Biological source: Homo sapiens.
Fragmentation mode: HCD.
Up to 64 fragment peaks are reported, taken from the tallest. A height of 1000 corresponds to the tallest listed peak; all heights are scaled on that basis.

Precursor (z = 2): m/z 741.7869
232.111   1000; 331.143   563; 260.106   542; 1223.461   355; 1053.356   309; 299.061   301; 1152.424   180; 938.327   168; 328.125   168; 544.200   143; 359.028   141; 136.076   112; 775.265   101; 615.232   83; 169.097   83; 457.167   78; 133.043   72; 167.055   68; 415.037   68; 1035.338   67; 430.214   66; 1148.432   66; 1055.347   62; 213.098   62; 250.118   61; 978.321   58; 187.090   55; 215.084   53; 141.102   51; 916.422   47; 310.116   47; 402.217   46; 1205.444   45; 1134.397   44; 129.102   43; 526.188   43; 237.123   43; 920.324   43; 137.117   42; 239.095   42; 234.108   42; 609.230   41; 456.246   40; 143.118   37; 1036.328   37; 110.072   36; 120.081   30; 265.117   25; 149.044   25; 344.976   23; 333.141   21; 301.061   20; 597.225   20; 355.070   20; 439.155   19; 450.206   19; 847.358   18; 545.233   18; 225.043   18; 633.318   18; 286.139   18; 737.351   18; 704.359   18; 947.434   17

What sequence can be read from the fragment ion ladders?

The uncharged mass of the precursor at m/z 741.7869 (2+) is 1481.559 Da.

Series: y; read from: C-terminus; start: water plus a proton (19.018):
y2 213.098: +194.080 = possibly G + H
y3 328.125: +115.027 = a mass that would fit D
y4 457.167: +129.042 = E
y5 544.200: +87.033 = S
y6 615.232: +71.032 = A
y7 775.265: +160.033 = C(+57.02)
y8 938.327: +163.062 = Y
y9 1053.356: +115.029 = D
y10 1152.424: +99.068 = V
y11 1223.461: +71.037 = A
Last y ion to whole peptide (MH+): 259.11 = possibly C(+57.02) + V, or M + Q

b series, read from the N-terminus, starting from a proton (1.007):
b2 260.106: +259.099 = possibly C(+57.02) + V, or M + Q
b3 331.143: +71.037 = A
b4 430.214: +99.071 = V
b5 545.233: +115.019 = D

That gives <259.099>AVDYC[Carbamidomethyl]ASE<115.027><194.080>; these steps do not settle the rest.

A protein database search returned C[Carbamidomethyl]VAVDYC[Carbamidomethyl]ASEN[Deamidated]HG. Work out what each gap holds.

The gap of 259.099 is C[Carbamidomethyl]V, calculated 259.099.
The gap of 115.027 is N[Deamidated], calculated 115.027.
The gap of 194.080 is HG, calculated 194.080.
The peptide's calculated mass is 1481.555 Da.

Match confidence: very high
Labelled peaks: [(110.072, "imm(H)"), (133.043, "a1"), (136.076, "imm(Y)"), (213.098, "y2"), (232.111, "a2"), (260.106, "b2"), (286.139, "internal AVD"), (310.116, "y3-H2O"), (328.125, "y3"), (331.143, "b3"), (402.217, "a4"), (430.214, "b4"), (439.155, "y4-H2O"), (457.167, "y4"), (526.188, "y5-H2O"), (544.200, "y5"), (545.233, "b5"), (597.225, "y6-H2O"), (615.232, "y6"), (775.265, "y7"), (920.324, "y8-H2O"), (938.327, "y8"), (1035.338, "y9-H2O"), (1036.328, "y9-NH3"), (1053.356, "y9"), (1152.424, "y10"), (1205.444, "y11-H2O"), (1223.461, "y11")]